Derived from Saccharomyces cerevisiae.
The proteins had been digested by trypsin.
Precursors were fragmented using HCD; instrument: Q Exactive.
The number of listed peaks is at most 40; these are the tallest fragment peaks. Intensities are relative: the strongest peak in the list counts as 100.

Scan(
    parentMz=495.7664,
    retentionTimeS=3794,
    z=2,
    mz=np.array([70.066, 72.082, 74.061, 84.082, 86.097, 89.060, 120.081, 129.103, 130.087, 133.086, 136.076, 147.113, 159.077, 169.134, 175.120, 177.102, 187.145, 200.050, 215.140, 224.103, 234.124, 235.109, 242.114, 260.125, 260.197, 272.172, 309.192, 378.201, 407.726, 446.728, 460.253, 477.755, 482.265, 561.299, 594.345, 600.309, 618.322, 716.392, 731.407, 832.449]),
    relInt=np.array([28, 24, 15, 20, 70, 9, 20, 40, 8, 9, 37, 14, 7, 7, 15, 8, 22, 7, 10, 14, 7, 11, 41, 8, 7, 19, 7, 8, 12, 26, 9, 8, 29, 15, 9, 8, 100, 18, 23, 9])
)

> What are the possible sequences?
GTTIGTGLDR 99%

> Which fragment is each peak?
74.061  imm T
86.097  imm L/I
159.077  b2
175.120  y1
187.145  TI-CO internal
215.140  TI internal
242.114  b3-H2O
260.125  b3
407.726  y8-H2O++
460.253  y4
561.299  y5
600.309  y6-H2O
618.322  y6
731.407  y7
832.449  y8